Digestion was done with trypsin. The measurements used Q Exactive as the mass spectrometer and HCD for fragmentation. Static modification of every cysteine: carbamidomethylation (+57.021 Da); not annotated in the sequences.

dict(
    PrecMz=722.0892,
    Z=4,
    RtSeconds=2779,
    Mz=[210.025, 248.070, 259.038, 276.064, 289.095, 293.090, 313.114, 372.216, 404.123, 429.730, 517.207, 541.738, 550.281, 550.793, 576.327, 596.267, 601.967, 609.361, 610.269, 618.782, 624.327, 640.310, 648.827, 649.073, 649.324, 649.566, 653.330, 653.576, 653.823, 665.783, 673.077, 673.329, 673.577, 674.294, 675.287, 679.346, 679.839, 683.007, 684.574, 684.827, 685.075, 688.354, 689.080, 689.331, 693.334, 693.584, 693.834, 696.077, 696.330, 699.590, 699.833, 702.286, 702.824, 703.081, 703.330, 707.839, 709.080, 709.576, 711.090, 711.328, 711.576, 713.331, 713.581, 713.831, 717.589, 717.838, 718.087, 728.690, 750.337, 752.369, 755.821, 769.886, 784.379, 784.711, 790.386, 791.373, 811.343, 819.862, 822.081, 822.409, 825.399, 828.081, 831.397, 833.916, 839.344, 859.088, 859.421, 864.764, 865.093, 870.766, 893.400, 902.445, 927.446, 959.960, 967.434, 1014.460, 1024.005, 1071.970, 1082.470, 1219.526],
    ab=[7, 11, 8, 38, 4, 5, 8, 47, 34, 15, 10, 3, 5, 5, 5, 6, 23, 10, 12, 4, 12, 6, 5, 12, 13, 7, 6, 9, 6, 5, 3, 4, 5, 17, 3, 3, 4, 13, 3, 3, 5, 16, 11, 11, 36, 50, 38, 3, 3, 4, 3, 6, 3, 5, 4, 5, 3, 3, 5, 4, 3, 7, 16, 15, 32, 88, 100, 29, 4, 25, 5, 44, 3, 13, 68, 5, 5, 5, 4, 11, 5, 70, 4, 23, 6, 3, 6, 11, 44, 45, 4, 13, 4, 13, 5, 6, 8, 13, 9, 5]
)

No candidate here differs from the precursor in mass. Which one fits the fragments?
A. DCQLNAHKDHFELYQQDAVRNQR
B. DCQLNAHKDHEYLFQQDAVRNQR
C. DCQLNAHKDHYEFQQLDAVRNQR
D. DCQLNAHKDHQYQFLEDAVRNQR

DCQLNAHKDHQYQFLEDAVRNQR, listed as D.

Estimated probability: 99%
Assignments: 372.216 is y6²⁺; 429.730 is y7²⁺; 550.793 is y9²⁺; 624.327 is y10²⁺; 688.354 is y11²⁺; 769.886 is y12²⁺; 833.916 is y13²⁺; 902.445 is y14²⁺; 601.967 is y14³⁺; 959.960 is y15²⁺; 640.310 is y15³⁺; 1024.005 is y16²⁺; 683.007 is y16³⁺; 728.690 is y17³⁺; 752.369 is y18³⁺; 790.386 is y19³⁺; 828.081 is y20³⁺; 870.766 is y21³⁺; 653.330 is y21⁴⁺; 693.334 is y22⁴⁺; 276.064 is b2; 404.123 is b3; 517.207 is b4; 702.286 is b6; 839.344 is b7; 967.434 is b8; 1082.470 is b9; 541.738 is b9²⁺; 1219.526 is b10; 610.269 is b10²⁺; 674.294 is b11²⁺; 755.821 is b12²⁺; 819.862 is b13²⁺; 1014.460 is b16²⁺; 1071.970 is b17²⁺; 679.346 is y11-H2O²⁺; 679.839 is y11-NH3²⁺; 825.399 is y13-NH3²⁺; 665.783 is b11-NH3²⁺; 811.343 is b13-NH3²⁺; 248.070 is a2; 717.589 is precursor-H2O⁴⁺; 717.838 is precursor-NH3⁴⁺; 289.095 is int CQ; 653.576 is y21⁴⁺ M+1; 653.823 is y21⁴⁺ M+2; 693.584 is y22⁴⁺ M+1; 693.834 is y22⁴⁺ M+2; 718.087 is precursor-NH3⁴⁺ M+1